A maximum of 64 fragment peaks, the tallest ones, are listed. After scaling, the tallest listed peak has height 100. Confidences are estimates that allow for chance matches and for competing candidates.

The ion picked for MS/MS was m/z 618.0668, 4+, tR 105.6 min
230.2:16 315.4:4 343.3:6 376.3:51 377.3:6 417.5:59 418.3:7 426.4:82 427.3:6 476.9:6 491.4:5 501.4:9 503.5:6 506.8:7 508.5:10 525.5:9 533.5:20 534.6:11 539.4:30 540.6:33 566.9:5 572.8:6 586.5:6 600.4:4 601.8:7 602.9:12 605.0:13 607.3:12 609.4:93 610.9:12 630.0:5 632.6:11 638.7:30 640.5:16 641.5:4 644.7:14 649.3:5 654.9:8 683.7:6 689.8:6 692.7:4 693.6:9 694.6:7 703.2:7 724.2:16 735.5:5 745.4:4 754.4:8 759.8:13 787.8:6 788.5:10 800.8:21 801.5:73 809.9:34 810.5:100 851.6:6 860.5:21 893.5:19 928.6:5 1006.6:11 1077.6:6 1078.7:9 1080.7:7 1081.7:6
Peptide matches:
* [+229.1629]-YDC[+57.0215]FLHPFHATPNTYK[+229.1629]: 0.99
Modifications: a TMT 6/10/11-plex tag on the N-terminus, carbamidomethylation on C3 and a TMT 6/10/11-plex tag on K16 | Formula: C110[13C]8H167N25[15N]2O29S | Calculated monoisotopic mass: 2468.2353 Da | Explained intensity: 35% | Bond coverage: 9 of 15 | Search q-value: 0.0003 | Organism: Homo sapiens | Order taken from the database: Y1-L5, P7-H9
Assigned peaks: 426.4 is y5++, 376.3 is y1, 809.9 is b11++, 540.6 is b11+++, 539.4 is y2, 533.5 is b6++, 640.5 is y3, 724.2 is b9++, 644.7 is b14+++, 759.8 is b10++, 610.9 is b13+++, 1006.6 is y7-NH3, 754.4 is y4, 703.2 is y10++, 851.6 is y5, 377.3 is y1 isotope, 928.6 is b5, 641.5 is y3 isotope

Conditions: Sample origin: Homo sapiens. The sample: run type: fraction series; strain: Jurkat; material: cells; health: T-cell acute lymphoblastic leukemia cell line; time: 4 hours; tmt channels: vehicle (DMSO) x3, ALV1 1 µM, ALV2 1 µM; fraction: 10. The peptides result from digestion with trypsin. Fragmentation: CID; instrument: Orbitrap Fusion Lumos. Low-resolution MS/MS; allow 0.5 m/z on fragment masses.